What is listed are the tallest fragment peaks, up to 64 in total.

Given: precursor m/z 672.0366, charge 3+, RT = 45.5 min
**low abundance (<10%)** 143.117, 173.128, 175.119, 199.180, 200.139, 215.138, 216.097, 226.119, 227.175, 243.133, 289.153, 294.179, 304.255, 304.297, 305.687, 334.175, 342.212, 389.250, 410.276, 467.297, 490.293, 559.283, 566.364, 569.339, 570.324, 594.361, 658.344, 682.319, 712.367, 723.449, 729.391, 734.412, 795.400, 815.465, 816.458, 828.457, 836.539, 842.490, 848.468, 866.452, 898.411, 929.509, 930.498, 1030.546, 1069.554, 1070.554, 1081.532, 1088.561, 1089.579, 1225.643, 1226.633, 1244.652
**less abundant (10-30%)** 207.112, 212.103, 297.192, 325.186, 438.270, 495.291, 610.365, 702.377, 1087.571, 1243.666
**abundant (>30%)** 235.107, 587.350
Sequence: YAVPGGLIGVGTNIDPTLTR
Confidence in the match: near certain, 99%
PTMs: none
Calculated mass: 2013.0895 Da
Precursor error: -0.8 ppm
Explained intensity: 69%
Bond coverage: 14 of 19
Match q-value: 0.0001
From protein: protein-synthesizing GTPase (TGGT1_235970, A0A125YRD1)
Position in protein: 324-343
Taxon: Toxoplasma gondii
Order not fixed by the main ion series: Y1-A2, P4-L7, L18-T19
Ion assignments:
175.119,y1
389.250,y3
490.293,y4
587.350,y5
294.179,y5++
702.377,y6
815.465,y7
929.509,y8
1030.546,y9
1087.571,y10
1243.666,y12
235.107,b2
334.175,b3
658.344,b7
828.457,b9
569.339,y5-H2O
570.324,y5-NH3
1069.554,y10-H2O
1070.554,y10-NH3
1225.643,y12-H2O
1226.633,y12-NH3
207.112,a2
199.180,internal LI-CO
212.103,internal PGG
215.138,internal TL
216.097,internal TN
227.175,internal LI
325.186,internal AVPG
438.270,internal PGGLI
495.291,internal PGGLIG

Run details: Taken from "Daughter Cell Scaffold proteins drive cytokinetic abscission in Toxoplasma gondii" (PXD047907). The sample was obtained from Toxoplasma gondii GT1. The sample: material: tachyzoites. Peptides were generated by digestion with trypsin. Run on Q Exactive.